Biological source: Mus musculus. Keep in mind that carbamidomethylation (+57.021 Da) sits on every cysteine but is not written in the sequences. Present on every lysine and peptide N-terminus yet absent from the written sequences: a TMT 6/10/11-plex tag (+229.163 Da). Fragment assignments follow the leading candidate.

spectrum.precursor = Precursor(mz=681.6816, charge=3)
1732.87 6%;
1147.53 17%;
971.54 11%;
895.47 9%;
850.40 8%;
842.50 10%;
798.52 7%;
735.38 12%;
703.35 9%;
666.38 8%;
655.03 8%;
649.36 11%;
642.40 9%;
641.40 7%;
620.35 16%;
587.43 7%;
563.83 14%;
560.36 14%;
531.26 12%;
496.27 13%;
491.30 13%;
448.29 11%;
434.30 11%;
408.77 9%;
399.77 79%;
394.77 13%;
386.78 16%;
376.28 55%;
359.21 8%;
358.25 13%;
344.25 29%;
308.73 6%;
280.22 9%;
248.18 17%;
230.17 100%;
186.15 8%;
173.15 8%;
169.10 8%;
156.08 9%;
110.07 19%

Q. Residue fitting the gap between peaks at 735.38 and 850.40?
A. Here the gap is 115.02, a match for aspartate (D) with its residue mass of 115.03.

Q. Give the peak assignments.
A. 376.28 y1 +K; 491.30 y2 +D; 620.35 y3 +E; 735.38 y4 +D; 850.40 y5 +D; 1147.53 y8 +PAE; 587.43 b1 +K; 358.25 b3²⁺ +GA; 798.52 b4-H3PO4; 399.77 b4-H3PO4²⁺; 448.29 b5-H3PO4²⁺; 703.35 b9-H2O²⁺; 230.17 cleaved tag

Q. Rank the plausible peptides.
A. KGAT[Phospho]PAEDDEDK, almost certain

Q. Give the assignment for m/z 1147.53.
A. The peak at m/z 1147.53 is the ion y8, which here means the last 8 residues (PAEDDEDK), charge 1+.

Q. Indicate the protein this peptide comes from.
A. Elongation factor 1-delta (Eef1d, P57776), residues 144 to 155.